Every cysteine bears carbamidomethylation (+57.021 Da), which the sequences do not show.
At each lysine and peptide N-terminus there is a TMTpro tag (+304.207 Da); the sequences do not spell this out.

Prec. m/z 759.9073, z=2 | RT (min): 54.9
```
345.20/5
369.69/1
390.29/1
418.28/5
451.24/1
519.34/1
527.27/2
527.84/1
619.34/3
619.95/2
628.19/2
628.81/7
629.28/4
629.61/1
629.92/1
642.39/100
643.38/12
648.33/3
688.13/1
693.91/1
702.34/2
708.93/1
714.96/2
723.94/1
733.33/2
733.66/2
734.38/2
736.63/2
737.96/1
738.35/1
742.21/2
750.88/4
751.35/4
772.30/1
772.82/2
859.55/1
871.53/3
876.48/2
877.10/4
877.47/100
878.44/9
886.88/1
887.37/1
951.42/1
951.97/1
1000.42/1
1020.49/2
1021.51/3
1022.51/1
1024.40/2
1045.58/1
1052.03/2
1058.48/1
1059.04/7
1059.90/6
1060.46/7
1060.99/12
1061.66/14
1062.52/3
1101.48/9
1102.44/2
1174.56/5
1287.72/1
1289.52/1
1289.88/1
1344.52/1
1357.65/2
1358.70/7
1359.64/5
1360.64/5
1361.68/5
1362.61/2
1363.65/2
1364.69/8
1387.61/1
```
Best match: LTENDPAEIGR - high
Calculated mass: 1517.8010 Da | Intensity explained: 60% | Bond coverage: 4 of 10 | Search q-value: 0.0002 | Protein's organism: Streptomyces formicae | Order taken from the database: T2-E3, N4-D5, P6-E8, I9-R11
Ions assigned:
- 345.20: y3+
- 418.28: b1+
- 642.39: y6+
- 643.38: y6+ isotope
- 648.33: b3+
- 750.88: precursor-H2O++
- 871.53: y8+
- 877.47: b5+
- 878.44: b5+ isotope
- 1101.48: y10+
- 1102.44: y10+ isotope
- 1174.56: b8+

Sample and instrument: The analysed material came from Streptomyces formicae. The sample: material: whole-cell biomass; medium: SFM agar; time: 5 days growth. The proteins had been digested by trypsin. How were the spectra acquired? On Orbitrap Eclipse, using CID. Low-resolution MS/MS; allow 0.5 m/z on fragment masses.